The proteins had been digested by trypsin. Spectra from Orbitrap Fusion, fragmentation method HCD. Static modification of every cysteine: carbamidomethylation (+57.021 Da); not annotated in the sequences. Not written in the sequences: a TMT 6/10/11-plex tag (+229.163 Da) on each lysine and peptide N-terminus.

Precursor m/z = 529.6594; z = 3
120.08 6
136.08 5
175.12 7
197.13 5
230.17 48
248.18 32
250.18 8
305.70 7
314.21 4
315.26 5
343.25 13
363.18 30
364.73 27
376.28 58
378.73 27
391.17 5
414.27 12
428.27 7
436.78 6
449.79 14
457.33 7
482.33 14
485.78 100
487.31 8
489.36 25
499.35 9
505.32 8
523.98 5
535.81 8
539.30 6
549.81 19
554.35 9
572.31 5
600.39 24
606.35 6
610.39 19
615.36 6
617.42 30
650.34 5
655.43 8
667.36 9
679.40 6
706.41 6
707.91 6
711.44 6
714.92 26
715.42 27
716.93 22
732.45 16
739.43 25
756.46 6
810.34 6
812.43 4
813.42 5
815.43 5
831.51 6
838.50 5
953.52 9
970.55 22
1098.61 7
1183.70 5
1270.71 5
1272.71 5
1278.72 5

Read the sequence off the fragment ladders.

Charge 3+ and m/z 529.6594 put the neutral mass of the precursor at 1585.956 Da.

y series, read from the C-terminus, beginning at water plus a proton (19.018):
y1 376.28: +357.26 = K(+229.16)
y2 489.36: +113.08 = L/I
y3 617.42: +128.06 = Q
y4 732.45: +115.03 = D
y5 831.51: +99.06 = V
Remainder from the last y ion to MH+: 755.45 = residues not identified by this step

Take a proton (1.007) as the start and read the b series from the N-terminus:
b1 343.25: +342.24 = L/I with the terminal +229.16
b2 499.35: +156.10 = R
b4 756.46: +257.11 = possibly A + W, or E + Q
b6 970.55: +214.09 = possibly D + V
b7 1098.61: +128.06 = Q
Between the last b ion and the whole peptide (MH+ - H2O): 470.34 = possibly K(+229.16) + L/I

Result: LR(257.11 Da)VDQLK, incomplete where a mass is shown. Each L may be isoleucine.

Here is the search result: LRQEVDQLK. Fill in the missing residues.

257.11 Da is QE, whose residues add up to 257.101.
Total: 1585.956 Da calculated, 1585.956 Da from the precursor.

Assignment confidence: 0.99
Peak identities: intact tag (230.17); b2 2+ (250.18); b3-NH3 2+ (305.70); b3 2+ (314.21); a1 (315.26); b1 (343.25); y1 (376.28); b4 2+ (378.73); b5 2+ (428.27); b2-NH3 (482.33); b6 2+ (485.78); y2 (489.36); b2 (499.35); parent-NH3 3+ (523.98); y7-H2O 2+ (535.81); b7 2+ (549.81); y3-NH3 (600.39); b8 2+ (606.35); b3-NH3 (610.39); y3 (617.42); y4-NH3 (715.42); y4 (732.45); b4-NH3 (739.43); b4 (756.46); y5 (831.51); b5-NH3 (838.50); b6-NH3 (953.52); b6 (970.55); b7 (1098.61)